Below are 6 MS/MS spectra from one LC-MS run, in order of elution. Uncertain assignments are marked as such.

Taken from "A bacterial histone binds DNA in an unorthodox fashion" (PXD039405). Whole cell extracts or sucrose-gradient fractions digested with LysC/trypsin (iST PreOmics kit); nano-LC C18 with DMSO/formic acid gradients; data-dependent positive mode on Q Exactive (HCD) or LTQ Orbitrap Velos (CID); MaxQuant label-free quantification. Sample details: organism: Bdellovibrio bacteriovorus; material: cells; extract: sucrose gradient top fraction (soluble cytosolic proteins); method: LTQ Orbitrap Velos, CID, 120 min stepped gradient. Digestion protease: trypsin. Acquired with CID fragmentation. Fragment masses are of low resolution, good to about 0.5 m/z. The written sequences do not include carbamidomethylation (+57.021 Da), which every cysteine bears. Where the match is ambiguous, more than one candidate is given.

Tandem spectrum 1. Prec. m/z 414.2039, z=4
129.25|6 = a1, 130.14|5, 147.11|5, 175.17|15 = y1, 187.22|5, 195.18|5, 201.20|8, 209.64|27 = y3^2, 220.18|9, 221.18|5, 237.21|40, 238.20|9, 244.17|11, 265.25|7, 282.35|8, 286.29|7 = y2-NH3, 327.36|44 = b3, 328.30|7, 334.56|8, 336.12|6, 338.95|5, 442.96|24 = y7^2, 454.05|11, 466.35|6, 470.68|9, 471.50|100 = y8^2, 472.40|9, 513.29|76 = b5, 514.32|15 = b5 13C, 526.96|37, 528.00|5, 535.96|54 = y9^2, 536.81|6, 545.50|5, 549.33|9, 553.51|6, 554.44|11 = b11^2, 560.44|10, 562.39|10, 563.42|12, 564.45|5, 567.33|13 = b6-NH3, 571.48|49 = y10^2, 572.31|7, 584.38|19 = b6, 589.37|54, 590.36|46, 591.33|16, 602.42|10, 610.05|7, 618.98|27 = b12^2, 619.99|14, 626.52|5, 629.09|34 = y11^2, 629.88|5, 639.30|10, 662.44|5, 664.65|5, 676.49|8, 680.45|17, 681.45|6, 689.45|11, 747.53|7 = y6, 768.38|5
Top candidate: RAVADAEGHAEEDKR
How sure: 99%
Other candidates: none
Bond coverage: 10 of 14
Protein: Chaperone protein DnaK (dnaK, Q6MNF8)
Species: Bdellovibrio bacteriovorus
Residues the ladder does not order: R1-V3, A10-E11, D13-K14

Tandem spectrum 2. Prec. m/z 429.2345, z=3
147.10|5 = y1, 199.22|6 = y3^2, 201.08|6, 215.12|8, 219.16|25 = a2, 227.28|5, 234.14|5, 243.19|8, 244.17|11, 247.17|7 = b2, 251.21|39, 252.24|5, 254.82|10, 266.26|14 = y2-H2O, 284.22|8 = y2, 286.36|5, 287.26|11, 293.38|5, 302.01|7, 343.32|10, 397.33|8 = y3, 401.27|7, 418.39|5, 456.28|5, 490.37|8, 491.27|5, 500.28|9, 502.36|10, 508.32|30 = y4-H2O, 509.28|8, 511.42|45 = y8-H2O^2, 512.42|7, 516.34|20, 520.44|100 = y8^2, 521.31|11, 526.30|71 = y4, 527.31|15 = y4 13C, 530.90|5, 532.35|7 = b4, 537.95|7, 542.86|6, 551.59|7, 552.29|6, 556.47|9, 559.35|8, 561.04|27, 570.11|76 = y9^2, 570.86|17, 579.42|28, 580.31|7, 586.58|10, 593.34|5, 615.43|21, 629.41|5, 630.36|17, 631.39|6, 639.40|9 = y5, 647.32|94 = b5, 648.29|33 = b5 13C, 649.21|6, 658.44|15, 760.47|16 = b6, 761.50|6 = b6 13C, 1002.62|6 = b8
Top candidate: FVREDIELHK
How sure: 99%
Other candidates: none
Bond coverage: 8 of 9
Protein: Uncharacterized protein (Bd2680, Q6MJT8)
Species: Bdellovibrio bacteriovorus
Residues the ladder does not order: R3-E4

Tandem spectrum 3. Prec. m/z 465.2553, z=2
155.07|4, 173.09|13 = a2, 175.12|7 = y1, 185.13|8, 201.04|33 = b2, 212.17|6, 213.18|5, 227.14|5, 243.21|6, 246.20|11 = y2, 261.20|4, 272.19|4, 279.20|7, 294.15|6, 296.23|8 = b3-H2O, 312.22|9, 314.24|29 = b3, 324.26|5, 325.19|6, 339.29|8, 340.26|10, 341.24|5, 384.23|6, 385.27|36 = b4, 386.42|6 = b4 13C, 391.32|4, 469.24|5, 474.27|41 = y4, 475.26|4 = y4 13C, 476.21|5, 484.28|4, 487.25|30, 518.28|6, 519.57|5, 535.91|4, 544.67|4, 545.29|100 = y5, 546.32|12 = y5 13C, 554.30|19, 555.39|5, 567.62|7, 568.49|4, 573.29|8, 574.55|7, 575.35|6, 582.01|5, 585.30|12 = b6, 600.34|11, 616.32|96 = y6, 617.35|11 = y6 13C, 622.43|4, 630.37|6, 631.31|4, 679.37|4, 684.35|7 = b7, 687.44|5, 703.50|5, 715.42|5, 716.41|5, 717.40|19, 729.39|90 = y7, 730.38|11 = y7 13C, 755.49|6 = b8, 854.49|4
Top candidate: AELAAEVAR
How sure: 99%
Other candidates: none
Bond coverage: 7 of 8
Protein: uroporphyrinogen decarboxylase (hemE, Q6MHT6)
Species: Bdellovibrio bacteriovorus
Residues the ladder does not order: A1-E2

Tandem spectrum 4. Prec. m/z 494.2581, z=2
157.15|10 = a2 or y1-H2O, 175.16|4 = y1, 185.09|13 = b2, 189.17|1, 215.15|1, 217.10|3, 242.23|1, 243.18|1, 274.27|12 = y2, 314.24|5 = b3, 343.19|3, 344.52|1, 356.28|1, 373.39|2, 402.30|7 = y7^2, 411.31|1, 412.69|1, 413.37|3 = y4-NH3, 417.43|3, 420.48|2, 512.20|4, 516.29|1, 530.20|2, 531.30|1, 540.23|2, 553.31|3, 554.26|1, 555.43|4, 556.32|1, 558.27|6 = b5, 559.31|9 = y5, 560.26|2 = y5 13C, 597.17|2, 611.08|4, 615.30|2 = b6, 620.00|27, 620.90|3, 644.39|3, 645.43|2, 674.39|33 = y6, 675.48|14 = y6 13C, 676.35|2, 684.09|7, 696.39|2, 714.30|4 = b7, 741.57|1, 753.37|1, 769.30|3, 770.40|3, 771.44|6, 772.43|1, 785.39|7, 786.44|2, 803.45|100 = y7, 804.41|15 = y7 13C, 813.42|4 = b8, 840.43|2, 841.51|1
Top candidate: AIEDEGVVR
How sure: 99%
Other candidates: none
Bond coverage: 7 of 8
Residues the ladder does not order: A1-I2

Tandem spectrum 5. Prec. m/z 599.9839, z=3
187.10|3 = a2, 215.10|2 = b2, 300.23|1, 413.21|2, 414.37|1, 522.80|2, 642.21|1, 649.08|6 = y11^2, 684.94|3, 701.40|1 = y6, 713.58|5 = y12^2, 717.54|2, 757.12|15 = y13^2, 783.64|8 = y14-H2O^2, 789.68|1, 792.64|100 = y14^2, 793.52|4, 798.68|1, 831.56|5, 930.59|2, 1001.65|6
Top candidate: TIASETAPYYLDAVRK
How sure: 65%
Other candidates: TLASETAPYYLDAVRK, probability 25%
The sequence fits with Ile and with Leu.

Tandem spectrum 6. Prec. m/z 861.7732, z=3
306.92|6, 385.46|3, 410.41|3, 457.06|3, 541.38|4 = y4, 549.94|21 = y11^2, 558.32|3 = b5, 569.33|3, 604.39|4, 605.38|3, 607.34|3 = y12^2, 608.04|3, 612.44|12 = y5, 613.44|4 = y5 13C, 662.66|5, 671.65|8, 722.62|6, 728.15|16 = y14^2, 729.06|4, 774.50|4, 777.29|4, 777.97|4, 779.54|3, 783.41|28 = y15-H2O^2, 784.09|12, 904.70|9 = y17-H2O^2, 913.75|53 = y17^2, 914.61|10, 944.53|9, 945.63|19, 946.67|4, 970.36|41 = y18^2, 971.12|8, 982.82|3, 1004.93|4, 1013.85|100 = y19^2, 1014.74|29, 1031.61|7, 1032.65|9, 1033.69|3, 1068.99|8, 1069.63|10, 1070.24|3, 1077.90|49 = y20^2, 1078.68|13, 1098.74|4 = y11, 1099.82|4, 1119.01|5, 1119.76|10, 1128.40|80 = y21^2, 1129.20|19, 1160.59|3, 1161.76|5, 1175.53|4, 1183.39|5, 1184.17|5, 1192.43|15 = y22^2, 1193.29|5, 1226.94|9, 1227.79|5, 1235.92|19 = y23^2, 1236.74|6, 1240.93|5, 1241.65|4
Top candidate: ISQTQSLEIELQDGEGGADARPLR
How sure: 99%
Other candidates: none
Bond coverage: 12 of 23
Protein: Serine/threonine protein phosphatase (B9G79_06100, A0A1Z3N6S9)
Species: Bdellovibrio bacteriovorus
Residues the ladder does not order: E8-E10, L11-Q12, G14-D19, R21-R24